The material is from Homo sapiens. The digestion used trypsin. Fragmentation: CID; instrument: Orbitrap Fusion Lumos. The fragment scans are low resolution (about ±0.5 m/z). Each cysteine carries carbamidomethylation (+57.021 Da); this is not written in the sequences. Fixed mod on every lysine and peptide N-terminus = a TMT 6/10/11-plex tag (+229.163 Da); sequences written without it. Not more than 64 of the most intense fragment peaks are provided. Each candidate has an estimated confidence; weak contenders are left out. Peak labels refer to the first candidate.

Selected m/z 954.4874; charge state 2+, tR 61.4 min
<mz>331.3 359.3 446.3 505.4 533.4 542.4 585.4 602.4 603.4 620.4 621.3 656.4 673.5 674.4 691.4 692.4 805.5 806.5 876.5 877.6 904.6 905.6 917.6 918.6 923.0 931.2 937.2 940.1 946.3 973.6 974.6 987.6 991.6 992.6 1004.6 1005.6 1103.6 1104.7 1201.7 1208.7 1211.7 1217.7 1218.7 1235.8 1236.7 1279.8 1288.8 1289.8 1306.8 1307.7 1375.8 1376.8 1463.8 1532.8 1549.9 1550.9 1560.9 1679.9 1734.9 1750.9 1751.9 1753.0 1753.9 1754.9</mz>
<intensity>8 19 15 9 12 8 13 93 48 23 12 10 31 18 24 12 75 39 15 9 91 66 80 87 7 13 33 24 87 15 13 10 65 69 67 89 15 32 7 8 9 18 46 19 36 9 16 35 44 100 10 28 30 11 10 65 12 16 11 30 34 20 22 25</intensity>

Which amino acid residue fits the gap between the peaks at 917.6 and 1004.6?
A residue mass of 87.0, that of serine (S), matches the observed gap of 87.0.

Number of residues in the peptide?
The peptide has 17 residues.

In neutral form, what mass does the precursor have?
1906.960 Da, obtained as 2 × (m/z − 1.00728).

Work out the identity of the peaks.
602.4 = y6 | 673.5 = y7 +A | 917.6 = y9 +PF | 1004.6 = y10 +S | 1103.6 = y11 +V | 1217.7 = y12 +N | 1288.8 = y13 +A | 1375.8 = y14 +S | 1549.9 = y16 +SS | 359.3 = b1 +E | 446.3 = b2 +S | 533.4 = b3 +S | 620.4 = b4 +S | 691.4 = b5 +A | 805.5 = b6 +N | 904.6 = b7 +V | 991.6 = b8 +S | 1235.8 = b10 +PF | 1306.8 = b11 +A | 585.4 = y6-NH3 | 656.4 = y7-NH3 | 987.6 = y10-NH3 | 1532.8 = y16-NH3 | 973.6 = b8-H2O | 876.5 = a7 | 505.4 = y5 or a3 | 603.4 = y6 M+1 | 621.3 = b4 M+1 | 674.4 = y7 M+1 | 692.4 = b5 M+1 | 806.5 = b6 M+1 | 905.6 = b7 M+1

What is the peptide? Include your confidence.
ESSSANVSPFAPGVSSR
Probability: 99%
Competing matches: none